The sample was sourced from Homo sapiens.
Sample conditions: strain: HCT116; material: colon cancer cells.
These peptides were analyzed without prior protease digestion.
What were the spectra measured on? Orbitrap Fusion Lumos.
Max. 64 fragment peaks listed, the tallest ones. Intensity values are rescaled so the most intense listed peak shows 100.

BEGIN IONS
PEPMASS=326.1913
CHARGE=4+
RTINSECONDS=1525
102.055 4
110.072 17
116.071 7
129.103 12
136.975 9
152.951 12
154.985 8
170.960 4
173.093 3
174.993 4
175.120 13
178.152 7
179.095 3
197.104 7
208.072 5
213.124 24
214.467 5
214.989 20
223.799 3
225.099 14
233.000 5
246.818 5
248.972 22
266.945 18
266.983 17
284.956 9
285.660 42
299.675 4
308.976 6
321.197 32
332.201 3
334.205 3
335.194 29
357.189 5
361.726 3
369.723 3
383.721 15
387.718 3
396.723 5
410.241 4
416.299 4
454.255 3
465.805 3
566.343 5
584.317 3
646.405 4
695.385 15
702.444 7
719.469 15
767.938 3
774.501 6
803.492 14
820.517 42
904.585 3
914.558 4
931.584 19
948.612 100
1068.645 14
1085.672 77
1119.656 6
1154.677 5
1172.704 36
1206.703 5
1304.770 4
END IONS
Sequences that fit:
1) [Acetyl]-SSHKTFRIKR	confident
Mods: acetylation on the N-terminus
Calculated monoisotopic mass: 1300.7364 Da
Bonds covered: 7 of 9
Protein's organism: Homo sapiens
Ions assigned: [(102.055, "a1"), (110.072, "H immonium"), (175.120, "y1"), (197.104, "internal SH-CO"), (225.099, "internal SH"), (416.299, "y3"), (465.805, "y7-H2O(2+)"), (702.444, "y5-NH3"), (719.469, "y5"), (803.492, "y6-NH3"), (820.517, "y6"), (931.584, "y7-NH3"), (948.612, "y7"), (1068.645, "y8-NH3"), (1085.672, "y8"), (1172.704, "y9")]